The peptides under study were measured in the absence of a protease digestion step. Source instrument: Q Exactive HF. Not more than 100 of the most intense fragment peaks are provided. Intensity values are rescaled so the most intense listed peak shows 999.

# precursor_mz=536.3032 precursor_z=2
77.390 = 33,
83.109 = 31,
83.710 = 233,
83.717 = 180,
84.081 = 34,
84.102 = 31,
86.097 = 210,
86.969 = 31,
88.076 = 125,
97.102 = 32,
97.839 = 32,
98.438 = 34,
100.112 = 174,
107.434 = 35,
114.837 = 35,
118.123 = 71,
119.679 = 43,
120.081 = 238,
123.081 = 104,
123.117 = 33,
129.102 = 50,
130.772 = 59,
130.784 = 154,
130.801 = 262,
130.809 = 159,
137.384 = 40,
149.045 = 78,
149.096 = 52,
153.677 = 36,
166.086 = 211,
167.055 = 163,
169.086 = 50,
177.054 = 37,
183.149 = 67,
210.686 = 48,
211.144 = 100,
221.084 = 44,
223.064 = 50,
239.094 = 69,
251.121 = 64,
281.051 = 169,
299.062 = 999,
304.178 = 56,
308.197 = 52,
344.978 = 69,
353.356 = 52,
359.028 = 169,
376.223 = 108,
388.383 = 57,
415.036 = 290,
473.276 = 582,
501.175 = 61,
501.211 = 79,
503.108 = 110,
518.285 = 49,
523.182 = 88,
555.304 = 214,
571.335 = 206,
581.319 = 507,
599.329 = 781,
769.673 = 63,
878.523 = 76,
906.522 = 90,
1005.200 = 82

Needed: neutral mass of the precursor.
Neutral mass: 1070.592 Da; formula: (m/z − 1.00728) × 2.

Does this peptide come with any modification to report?
None to report.

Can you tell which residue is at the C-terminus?
The residue is phenylalanine (F).

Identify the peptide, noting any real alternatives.
1. RFPPTPPLF: 0.99

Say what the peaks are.
| m/z | ion |
|---|---|
| 599.329 | b5 |
| 473.276 | y4 |
| 581.319 | b5-H2O |
| 120.081 | imm F |
| 166.086 | y1 |
| 86.097 | imm L/I |
| 571.335 | a5 |
| 376.223 | y3 |
| 906.522 | b8 |
| 878.523 | a8 |
| 304.178 | b2 |
| 308.197 | int(PPL) |

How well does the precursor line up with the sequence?
The m/z calculates to 536.3029, so the error is +0.5 ppm.

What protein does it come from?
BCL11 transcription factor A (BCL11A, Q9H165), residues 258 to 266.